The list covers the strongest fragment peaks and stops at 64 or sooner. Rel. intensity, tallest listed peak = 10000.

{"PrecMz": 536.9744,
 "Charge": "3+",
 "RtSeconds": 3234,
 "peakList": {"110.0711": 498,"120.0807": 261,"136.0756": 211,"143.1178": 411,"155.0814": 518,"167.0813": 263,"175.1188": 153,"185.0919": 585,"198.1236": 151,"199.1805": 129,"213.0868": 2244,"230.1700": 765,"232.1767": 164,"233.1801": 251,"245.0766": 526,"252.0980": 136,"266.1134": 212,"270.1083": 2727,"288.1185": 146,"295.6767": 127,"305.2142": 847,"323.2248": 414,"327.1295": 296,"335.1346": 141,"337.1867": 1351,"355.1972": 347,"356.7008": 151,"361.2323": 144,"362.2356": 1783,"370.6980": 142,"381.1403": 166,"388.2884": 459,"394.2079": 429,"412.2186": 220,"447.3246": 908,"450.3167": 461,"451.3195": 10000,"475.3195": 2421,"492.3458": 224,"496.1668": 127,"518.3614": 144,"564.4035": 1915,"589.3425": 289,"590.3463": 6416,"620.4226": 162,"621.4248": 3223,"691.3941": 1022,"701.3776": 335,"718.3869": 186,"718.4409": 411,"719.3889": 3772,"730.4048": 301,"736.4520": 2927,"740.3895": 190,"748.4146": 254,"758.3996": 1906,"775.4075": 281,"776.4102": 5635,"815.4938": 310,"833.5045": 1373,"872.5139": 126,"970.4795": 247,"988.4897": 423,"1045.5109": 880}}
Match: (tmtpro)-GIDEGPDGLK(tmtpro) (99%)
Chemical formula: C58[13C]14H119N13[15N]4O23
Observed mass: 1607.901 Da
Stretches of unproven order: none
What each peak is:
ion	m/z
y_1	451.3195
y_2	564.4035
y_3	621.4248
y_4	736.4520
y_5	833.5045
b_1	362.2356
b_2	475.3195
b_3	590.3463
b_4	719.3889
b_5	776.4102
b_7	988.4897
b_8	1045.5109
y_4-H2O	718.4409
y_5-H2O	815.4938
y_6-H2O	872.5139
b_4-H2O	701.3776
b_5-H2O	758.3996
b_7-H2O	970.4795
a_2	447.3246
a_4	691.3941
a_5	748.4146
int(GP)	155.0814
int(PD-CO)	185.0919
int(PD)	213.0868
int(DE)	245.0766
int(GPD)	270.1083
int(GPDG)	327.1295
intact tag	305.2142

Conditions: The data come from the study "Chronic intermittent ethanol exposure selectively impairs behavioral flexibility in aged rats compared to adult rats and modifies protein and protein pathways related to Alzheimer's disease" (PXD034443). organism=Rattus norvegicus. The sample: material: hippocampus; time: young adult (8 weeks old at start); tmt mix: ethanol gavage and water gavage rats; fraction: 17. Digestion: trypsin. Acquired on Q Exactive HF.